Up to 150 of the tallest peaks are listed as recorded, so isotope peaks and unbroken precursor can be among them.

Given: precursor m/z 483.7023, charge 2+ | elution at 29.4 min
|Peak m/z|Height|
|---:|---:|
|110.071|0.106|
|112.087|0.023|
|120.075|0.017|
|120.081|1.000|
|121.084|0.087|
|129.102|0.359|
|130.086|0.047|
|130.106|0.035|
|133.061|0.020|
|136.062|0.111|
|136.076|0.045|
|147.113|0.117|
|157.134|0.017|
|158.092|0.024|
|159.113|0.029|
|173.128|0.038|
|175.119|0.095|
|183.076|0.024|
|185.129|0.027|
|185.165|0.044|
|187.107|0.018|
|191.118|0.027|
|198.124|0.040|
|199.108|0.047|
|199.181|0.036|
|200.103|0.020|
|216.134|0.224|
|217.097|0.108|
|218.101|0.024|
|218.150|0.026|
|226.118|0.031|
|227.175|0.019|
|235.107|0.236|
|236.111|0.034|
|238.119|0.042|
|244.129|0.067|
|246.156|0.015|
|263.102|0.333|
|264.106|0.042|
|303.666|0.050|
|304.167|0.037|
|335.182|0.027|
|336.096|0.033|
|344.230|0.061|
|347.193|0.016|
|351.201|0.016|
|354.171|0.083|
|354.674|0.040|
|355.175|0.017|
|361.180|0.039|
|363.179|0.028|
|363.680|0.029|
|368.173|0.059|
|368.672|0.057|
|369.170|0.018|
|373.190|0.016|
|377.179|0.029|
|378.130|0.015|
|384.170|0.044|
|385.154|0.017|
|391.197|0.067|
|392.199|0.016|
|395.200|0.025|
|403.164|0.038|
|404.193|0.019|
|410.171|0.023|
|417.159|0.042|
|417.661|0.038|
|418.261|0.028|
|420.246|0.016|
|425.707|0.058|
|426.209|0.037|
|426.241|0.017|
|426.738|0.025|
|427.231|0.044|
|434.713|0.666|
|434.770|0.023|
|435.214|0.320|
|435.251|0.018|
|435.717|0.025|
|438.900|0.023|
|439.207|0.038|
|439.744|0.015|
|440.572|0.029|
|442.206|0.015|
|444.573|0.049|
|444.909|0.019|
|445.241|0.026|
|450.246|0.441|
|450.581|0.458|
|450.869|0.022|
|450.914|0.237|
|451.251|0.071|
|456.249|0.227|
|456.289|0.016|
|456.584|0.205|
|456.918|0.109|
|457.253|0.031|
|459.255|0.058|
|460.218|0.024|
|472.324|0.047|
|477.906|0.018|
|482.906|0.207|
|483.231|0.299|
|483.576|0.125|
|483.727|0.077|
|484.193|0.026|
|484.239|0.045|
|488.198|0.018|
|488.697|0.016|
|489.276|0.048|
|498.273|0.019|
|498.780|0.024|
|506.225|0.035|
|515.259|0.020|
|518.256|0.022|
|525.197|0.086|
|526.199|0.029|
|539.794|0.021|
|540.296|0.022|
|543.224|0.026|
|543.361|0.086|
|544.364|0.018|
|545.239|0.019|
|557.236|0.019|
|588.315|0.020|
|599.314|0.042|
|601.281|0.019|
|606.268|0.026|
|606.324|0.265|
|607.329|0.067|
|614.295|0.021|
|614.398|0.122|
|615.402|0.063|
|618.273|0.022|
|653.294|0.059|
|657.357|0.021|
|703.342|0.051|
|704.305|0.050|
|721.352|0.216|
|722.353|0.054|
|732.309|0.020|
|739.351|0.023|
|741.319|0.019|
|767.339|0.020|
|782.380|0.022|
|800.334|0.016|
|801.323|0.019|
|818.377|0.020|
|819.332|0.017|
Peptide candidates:
#1 FDFDKS[Phospho]K [99%]
PTMs: phosphorylation on S6; Molecular formula: C41H60N9O16P; Intensity explained: 46%; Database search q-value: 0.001; Measured neutral mass: 965.390 Da
Fragment matches:
m/z 120.081: Imm-F
m/z 121.084: Imm-F isotope
m/z 129.102: y1-H2O
m/z 130.086: y1-NH3
m/z 130.106: y1-H2O isotope
m/z 147.113: y1
m/z 216.134: y2-H3PO4
m/z 235.107: a2
m/z 236.111: a2 isotope
m/z 244.129: DK internal
m/z 263.102: b2
m/z 264.106: b2 isotope
m/z 303.666: y5-H3PO4++
m/z 304.167: y5-H3PO4++ isotope
m/z 344.230: y3-H3PO4
m/z 361.180: y6-H3PO4++
m/z 378.130: DFD internal
m/z 391.197: FDK internal
m/z 392.199: FDK internal isotope
m/z 410.171: b3
m/z 434.713: p-H3PO4++
m/z 435.214: p-H3PO4++ isotope
m/z 435.717: p-H3PO4++ 2nd isotope
m/z 442.206: y3
m/z 459.255: y4-H3PO4
m/z 506.225: DFDK internal
m/z 525.197: b4
m/z 526.199: b4 isotope
m/z 557.236: y4
m/z 606.324: y5-H3PO4
m/z 607.329: y5-H3PO4 isotope
m/z 653.294: b5
m/z 704.305: y5
m/z 721.352: y6-H3PO4
m/z 722.353: y6-H3PO4 isotope
m/z 801.323: y6-H2O
m/z 819.332: y6

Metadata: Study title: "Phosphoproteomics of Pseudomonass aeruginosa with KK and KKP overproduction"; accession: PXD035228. Material from Pseudomonas aeruginosa PAO1 was analysed. The proteins were cleaved with trypsin. Acquisition: HCD on Q Exactive HF.